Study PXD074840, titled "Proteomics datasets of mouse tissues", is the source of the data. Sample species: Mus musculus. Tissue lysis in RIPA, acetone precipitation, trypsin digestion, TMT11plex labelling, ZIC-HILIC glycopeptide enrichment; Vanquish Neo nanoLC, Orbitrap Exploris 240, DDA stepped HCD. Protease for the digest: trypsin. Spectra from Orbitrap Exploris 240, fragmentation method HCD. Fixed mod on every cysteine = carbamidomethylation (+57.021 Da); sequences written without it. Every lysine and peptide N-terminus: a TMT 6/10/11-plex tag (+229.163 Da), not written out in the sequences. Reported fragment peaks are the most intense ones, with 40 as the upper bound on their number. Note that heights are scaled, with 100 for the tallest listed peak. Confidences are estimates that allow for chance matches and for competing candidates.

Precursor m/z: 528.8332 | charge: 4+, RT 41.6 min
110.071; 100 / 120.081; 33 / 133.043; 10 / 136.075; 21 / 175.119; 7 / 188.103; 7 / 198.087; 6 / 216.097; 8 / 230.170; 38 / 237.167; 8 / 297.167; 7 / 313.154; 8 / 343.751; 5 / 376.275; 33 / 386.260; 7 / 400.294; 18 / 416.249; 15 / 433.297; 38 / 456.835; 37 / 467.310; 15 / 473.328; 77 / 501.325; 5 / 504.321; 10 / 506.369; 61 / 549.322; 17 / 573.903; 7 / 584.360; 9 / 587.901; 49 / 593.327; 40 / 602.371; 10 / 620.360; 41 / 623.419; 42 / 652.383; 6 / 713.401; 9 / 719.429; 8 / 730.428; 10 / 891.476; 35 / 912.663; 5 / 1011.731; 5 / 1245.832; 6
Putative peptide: KVLIVYAHQEPK (very strong, 99%)
PTMs: only the fixed ones | Molecular formula: C91[13C]12H169N20[15N]3O23 | Theoretical neutral mass: 2111.3075 Da | Mass error: -1.8 ppm | Explained intensity: 63% | Bond coverage: 10 of 11
Annotated peaks: 110.071: imm(H) | 473.328: y2 | 506.369: b5 2+ | 587.901: b6 2+ | 623.419: b7 2+ | 230.170: cleaved tag | 456.835: b4 2+ | 376.275: y1 | 136.075: imm(Y) | 400.294: b3 2+ | 602.371: y3 | 730.428: y4 | 504.321: b9 3+ | 584.360: y3-H2O | 713.401: y4-NH3 | 237.167: y2 2+ | 1245.832: b7 | 912.663: b4 | 1011.731: b5 | 343.751: b2 2+